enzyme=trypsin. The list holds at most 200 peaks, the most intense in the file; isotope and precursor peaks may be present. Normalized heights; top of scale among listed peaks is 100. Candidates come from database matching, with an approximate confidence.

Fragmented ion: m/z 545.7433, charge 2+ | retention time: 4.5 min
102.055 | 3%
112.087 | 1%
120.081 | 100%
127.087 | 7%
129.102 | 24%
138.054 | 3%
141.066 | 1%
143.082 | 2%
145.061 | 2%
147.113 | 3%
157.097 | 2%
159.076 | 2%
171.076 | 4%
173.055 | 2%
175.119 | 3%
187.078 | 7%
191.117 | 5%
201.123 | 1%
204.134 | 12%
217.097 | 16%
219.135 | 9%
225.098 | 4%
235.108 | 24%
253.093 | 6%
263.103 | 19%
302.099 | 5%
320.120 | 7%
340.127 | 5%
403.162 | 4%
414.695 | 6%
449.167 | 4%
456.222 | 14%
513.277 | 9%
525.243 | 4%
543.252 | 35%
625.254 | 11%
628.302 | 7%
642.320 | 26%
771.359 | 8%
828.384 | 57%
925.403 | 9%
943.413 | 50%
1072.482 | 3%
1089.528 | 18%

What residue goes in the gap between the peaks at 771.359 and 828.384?
Difference 57.025, in line with glycine (G) (residue mass 57.021).

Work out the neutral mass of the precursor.
1089.472 Da, calculated as (m/z − 1.00728) × 2.

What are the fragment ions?
Imm-E (102.055); Imm-F (120.081); y1-H2O (129.102); int DG-CO (145.061); y1 (147.113); int DG (173.055); y2 (204.134); int SH (225.098); a2 (235.108); int HD (253.093); b2 (263.103); int DGE (302.099); int SHD (340.127); y8++ (414.695); b4 (449.167); y4 (456.222); y5-H2O (525.243); y5 (543.252); y6 (642.320); y7 (771.359); y8 (828.384); y9-H2O (925.403); y9 (943.413)

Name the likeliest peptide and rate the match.
FDGEVSHDGK
Confidence in the match: 99%

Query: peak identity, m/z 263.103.
The identity of the m/z 263.103 peak is b2: the first 2 residues (FD), charge 1+.

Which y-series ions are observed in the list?
y1, y2, y4, y5, y6, y7, y8 and y9.

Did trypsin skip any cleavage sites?
It has none.

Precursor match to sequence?
The calculated m/z is 545.7436, so the error is -0.6 ppm.